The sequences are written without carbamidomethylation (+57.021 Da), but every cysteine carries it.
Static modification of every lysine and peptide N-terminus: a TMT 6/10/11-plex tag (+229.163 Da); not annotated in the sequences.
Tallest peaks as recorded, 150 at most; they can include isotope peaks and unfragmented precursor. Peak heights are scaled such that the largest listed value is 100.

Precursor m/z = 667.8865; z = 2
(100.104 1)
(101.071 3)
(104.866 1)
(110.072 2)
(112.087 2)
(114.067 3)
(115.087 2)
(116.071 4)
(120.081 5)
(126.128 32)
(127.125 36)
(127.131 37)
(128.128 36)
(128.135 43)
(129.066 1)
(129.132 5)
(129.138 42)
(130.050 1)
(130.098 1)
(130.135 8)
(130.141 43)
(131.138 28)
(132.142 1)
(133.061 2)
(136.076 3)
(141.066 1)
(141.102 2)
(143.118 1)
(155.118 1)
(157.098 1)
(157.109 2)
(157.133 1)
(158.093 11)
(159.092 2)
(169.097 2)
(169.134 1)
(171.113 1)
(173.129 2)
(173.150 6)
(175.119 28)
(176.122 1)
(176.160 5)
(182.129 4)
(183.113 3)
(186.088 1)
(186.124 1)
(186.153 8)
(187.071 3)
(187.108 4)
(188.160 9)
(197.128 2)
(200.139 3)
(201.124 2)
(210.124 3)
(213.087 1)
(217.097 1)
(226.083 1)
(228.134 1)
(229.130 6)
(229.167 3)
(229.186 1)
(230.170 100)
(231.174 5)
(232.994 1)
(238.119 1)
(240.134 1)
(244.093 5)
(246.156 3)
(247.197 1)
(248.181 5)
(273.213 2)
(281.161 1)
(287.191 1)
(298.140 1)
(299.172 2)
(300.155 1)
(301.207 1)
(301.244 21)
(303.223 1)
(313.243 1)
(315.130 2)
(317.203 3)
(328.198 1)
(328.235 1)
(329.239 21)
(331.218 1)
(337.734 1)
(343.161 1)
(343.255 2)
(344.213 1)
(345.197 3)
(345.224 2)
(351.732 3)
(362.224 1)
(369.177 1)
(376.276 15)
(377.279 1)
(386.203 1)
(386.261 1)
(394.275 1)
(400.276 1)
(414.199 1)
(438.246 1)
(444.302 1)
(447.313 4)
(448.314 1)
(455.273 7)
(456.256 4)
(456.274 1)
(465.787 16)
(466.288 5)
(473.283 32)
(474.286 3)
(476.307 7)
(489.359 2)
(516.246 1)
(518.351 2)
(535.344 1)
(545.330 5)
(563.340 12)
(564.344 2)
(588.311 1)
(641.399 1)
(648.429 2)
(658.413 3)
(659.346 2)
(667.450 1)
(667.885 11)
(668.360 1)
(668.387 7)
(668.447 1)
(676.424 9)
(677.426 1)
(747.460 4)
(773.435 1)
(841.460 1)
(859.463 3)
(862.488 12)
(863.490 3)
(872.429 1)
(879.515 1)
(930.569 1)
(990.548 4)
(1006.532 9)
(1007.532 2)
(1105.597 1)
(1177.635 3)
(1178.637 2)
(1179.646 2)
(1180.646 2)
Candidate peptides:
1) VFSLADQVAR, 99%
Mods: only the fixed ones | Elemental formula: C57[13C]4H100N15[15N]O17 | Precursor mass error: +2.1 ppm | Matched intensity: 79% | Observed mass: 1333.758 Da
Matched peaks: 101.071 [imm. Q], 112.087 [imm. R-NH3], 120.081 [imm. F], 126.128 [reporter], 127.125 [reporter], 127.131 [reporter], 128.128 [reporter], 128.135 [reporter], 129.132 [reporter], 129.138 [reporter], 130.135 [reporter], 130.141 [reporter], 131.138 [reporter], 132.142 [reporter isotope], 143.118 [internal-VA-CO], 157.109 [y1-H2O], 158.093 [y1-NH3], 171.113 [internal-VA], 173.129 [internal-SL-CO], 175.119 [y1], 176.122 [y1 isotope], 183.113 [internal-SL-H2O], 187.071 [internal-AD], 200.139 [internal-QV-CO], 201.124 [internal-SL], 228.134 [internal-QV], 229.130 [y2-NH3], 230.170 [whole tag], 231.174 [whole tag isotope], 244.093 [internal-DQ], 246.156 [y2], 299.172 [internal-QVA], 300.155 [internal-LAD], 301.244 [a1], 315.130 [internal-ADQ], 328.198 [y3-NH3], 329.239 [b1], 343.161 [internal-DQV], 345.224 [y3], 414.199 [internal-ADQV], 455.273 [y4-H2O], 456.256 [y4-NH3], 456.274 [y4-H2O isotope], 473.283 [y4], 474.286 [y4 isotope], 476.307 [b2], 535.344 [a3], 545.330 [b3-H2O], 563.340 [b3], 564.344 [b3 isotope], 588.311 [y5], 648.429 [a4], 658.413 [b4-H2O], 659.346 [y6], 667.885 [p++], 668.387 [p++ isotope], 676.424 [b4], 677.426 [b4 isotope], 747.460 [b5], 841.460 [y8-H2O], 859.463 [y8], 862.488 [b6], 863.490 [b6 isotope], 990.548 [b7], 1006.532 [y9], 1007.532 [y9 isotope]

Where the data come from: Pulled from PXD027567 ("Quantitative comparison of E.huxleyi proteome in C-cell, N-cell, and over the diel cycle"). Sample: Emiliania huxleyi. Enzyme: trypsin. Spectra from Q Exactive HF, fragmentation method HCD.